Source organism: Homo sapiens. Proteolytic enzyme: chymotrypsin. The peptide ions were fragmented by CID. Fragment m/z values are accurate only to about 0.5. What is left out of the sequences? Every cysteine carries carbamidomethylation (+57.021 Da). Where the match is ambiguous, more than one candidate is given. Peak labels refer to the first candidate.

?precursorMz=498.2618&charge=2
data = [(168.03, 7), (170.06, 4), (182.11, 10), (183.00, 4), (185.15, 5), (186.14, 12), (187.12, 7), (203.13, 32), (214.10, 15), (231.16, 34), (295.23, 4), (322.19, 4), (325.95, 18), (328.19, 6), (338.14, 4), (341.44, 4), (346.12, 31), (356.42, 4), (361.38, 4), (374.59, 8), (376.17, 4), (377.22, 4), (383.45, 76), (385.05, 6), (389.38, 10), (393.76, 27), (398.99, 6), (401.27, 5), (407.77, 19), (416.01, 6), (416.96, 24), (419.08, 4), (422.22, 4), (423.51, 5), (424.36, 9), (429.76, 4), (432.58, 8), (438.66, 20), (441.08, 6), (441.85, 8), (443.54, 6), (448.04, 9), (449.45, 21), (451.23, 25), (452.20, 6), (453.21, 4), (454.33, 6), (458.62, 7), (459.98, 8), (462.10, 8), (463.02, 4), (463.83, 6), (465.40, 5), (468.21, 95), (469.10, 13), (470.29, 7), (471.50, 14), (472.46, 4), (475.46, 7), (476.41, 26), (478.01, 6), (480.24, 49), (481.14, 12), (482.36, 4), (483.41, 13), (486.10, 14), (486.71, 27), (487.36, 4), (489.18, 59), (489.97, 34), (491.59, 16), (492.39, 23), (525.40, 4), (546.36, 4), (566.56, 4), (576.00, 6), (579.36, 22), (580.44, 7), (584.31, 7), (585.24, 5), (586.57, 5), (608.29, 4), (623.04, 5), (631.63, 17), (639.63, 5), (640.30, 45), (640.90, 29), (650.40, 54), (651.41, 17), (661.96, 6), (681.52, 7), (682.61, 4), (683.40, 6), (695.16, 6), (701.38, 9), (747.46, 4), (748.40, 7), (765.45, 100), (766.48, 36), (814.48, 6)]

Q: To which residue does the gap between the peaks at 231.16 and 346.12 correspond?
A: Taking the difference yields 114.96, in agreement with aspartate (D), residue mass 115.03.

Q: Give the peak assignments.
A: 182.11 -> y1 +Y, 295.23 -> y2 +L, 451.23 -> y3 +R, 579.36 -> y4 +K, 650.40 -> y5 +A, 325.95 -> y5(2+), 765.45 -> y6 +D, 383.45 -> y6(2+), 231.16 -> b2 +TE, 346.12 -> b3 +D, 701.38 -> b6 +AKR, 814.48 -> b7 +L, 407.77 -> b7(2+), 747.46 -> y6-H2O, 748.40 -> y6-NH3, 328.19 -> b3-H2O, 683.40 -> b6-H2O, 203.13 -> a2, 489.18 -> parent-H2O(2+), 452.20 -> y3+i, 580.44 -> y4+i, 651.41 -> y5+i, 766.48 -> y6+i

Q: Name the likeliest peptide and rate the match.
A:
* TEDAKRLY (secure, 99%)